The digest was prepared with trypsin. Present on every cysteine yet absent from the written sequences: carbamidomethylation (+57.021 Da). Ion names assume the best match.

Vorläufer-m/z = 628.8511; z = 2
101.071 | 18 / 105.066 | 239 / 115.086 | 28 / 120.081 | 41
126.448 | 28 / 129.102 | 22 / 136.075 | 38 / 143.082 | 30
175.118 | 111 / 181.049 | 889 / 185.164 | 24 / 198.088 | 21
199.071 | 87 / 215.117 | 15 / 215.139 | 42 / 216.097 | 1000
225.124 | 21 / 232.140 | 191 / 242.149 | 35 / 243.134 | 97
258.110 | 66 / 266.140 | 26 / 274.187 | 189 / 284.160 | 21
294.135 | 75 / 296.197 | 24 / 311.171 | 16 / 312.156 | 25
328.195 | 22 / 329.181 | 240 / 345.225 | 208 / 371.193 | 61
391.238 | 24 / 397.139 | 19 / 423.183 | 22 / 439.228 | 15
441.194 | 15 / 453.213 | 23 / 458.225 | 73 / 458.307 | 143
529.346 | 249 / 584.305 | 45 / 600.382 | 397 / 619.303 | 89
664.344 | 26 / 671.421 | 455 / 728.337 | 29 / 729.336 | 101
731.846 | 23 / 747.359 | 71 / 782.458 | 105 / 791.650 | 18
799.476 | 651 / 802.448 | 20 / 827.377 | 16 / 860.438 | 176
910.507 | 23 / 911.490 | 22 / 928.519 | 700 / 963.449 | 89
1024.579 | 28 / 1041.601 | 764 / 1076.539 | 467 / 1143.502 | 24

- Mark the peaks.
  y1 +R = 175.12, y2 +G = 232.14, y3 +I = 345.23, y4 +I = 458.31, y5 +A = 529.35, y6 +A = 600.38, y7 +A = 671.42, y8 +Q = 799.48, y9 +E = 928.52, y10 +L = 1041.60, b2 +SQ = 216.10, b3 +L = 329.18, b4 +E = 458.23, y3-NH3 = 328.20, y8-NH3 = 782.46, y9-H2O = 910.51, y9-NH3 = 911.49, y10-NH3 = 1024.58, b2-H2O = 198.09, b2-NH3 = 199.07, b3-H2O = 311.17, b3-NH3 = 312.16, b4-NH3 = 441.19, AA-CO internal = 115.09, AA internal = 143.08, LE-CO internal = 215.14, LE-H2O internal = 225.12, QL internal = 242.15, LE internal = 243.13, EQ internal = 258.11, QLE internal = 371.19, Imm-Q = 101.07

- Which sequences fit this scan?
  SQLEQAAAIIGR
Probability correct: 99%

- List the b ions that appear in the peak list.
  b2, b3 and b4.

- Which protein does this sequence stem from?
  Myosin type II heavy chain (SMACR_01243, A0A8S8ZIF4), residues 1038 to 1049.

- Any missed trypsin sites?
  Count: 0.

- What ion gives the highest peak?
  m/z 216.097 corresponds to b2, i.e. the first 2 residues (SQ), charge 1+.